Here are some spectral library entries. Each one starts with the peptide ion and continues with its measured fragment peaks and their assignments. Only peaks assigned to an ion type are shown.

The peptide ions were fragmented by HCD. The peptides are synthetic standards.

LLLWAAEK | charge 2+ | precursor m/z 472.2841
129.102	1	y1-H2O
147.113	2	y1
159.092	1	W immonium
199.180	67	a2
227.175	41	b2
272.175	2	int. LW-CO
276.156	4	y2
300.170	3	int. LW
329.159	1	int. WAA
340.260	3	b3
347.193	7	y3
359.200	7	y6++
371.208	3	int. LWA
418.229	15	y4
442.244	2	int. LWAA
458.203	2	int. WAAE
604.309	36	y5
717.393	100	y6
830.477	17	y7
Est. probability: 0.99

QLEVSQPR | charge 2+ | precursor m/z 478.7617
112.087	2	R-NH3 immonium
158.093	4	y1-NH3
175.119	12	y1
187.108	2	int. VS
198.088	3	int. SQ-H2O
201.123	8	int. EV-CO
211.108	3	int. EV-H2O
214.155	31	a2
215.137	2	int. LE-CO
216.098	8	int. SQ
224.139	26	b2-H2O
225.123	19	b2-NH3
229.119	4	int. EV
242.150	6	b2
243.133	3	int. LE
254.161	2	y2-H2O
255.145	52	y2-NH3
272.172	43	y2
297.155	4	int. VSQ-H2O
315.166	4	int. VSQ
353.182	14	b3-H2O
354.165	11	b3-NH3
371.193	4	b3
382.221	2	y3-H2O
383.204	4	y3-NH3
400.230	12	y3
452.249	4	b4-H2O
469.248	2	y4-H2O
469.757	20	precursor-H2O++
487.262	97	y4
539.282	2	b5-H2O
568.317	2	y5-H2O
569.307	2	y5-NH3
586.331	67	y5
667.342	1	b6-H2O
697.362	21	y6-H2O
715.373	100	y6
828.457	13	y7
Est. probability: 0.99

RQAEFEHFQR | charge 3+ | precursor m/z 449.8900
110.071	94	H immonium
112.087	6	R-NH3 immonium
120.081	66	F immonium
157.109	6	y1-H2O
158.092	4	y1-NH3
175.119	34	y1
249.098	7	int. EH-H2O
249.124	3	int. EF-CO
257.140	4	int. HF-CO
267.108	5	int. EH
268.141	4	b2-NH3
276.134	7	int. FQ
277.117	4	int. EF
285.135	6	int. HF
285.167	11	b2
286.150	6	y2-NH3
294.156	74	y4++
303.177	31	y2
328.209	8	a3
339.177	4	b3-NH3
349.671	10	y5-H2O++
356.204	25	b3
358.678	4	y5++
432.208	11	y6++
433.220	7	y3-NH3
440.705	5	b7-H2O++
443.887	22	precursor-H2O+++
444.218	26	precursor-NH3+++
457.251	18	a4
468.220	11	b4-NH3
485.247	100	b4
532.250	4	y8++
570.278	8	y4-NH3
587.305	82	y4
587.772	7	y9-NH3++
596.280	3	y9++
604.320	22	a5
615.290	6	b5-NH3
632.315	52	b5
698.334	10	y5-H2O
716.345	26	y5
733.362	39	a6
744.335	10	b6-NH3
761.357	81	b6
863.415	7	y6
898.421	4	b7
Est. probability: 0.99